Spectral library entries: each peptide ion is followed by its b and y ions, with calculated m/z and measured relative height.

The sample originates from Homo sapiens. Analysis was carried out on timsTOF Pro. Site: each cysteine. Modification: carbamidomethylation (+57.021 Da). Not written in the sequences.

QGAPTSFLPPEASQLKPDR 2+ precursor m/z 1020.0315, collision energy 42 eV
515.294 97 y4
802.409 100 b8
1125.557 85 b11
1237.654 72 y11
1497.806 52 y13

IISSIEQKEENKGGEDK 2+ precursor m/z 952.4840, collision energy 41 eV
314.207 100 b3
401.239 70 b4
448.204 94 y4
505.225 32 y5
643.366 87 b6
747.363 51 y7
1005.448 40 y9
1271.648 51 b11
1390.645 68 y12
1399.743 14 b12
1456.764 14 b13
1503.729 49 y13
1677.793 14 y15

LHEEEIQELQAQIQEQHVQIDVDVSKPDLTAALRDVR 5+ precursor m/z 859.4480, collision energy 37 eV
274.187 28 y2
440.214 27 b7(2+)
504.735 100 b8(2+)
507.806 86 y9(2+)
509.235 36 b4
561.277 52 b9(2+)
638.278 12 b5
660.825 78 b11(2+)
721.410 36 y13(2+)
724.854 57 b12(2+)
751.362 9 b6
828.457 85 y15(2+)
879.421 41 b7
1008.463 40 b8
1319.659 11 b22(2+)
1320.643 38 b11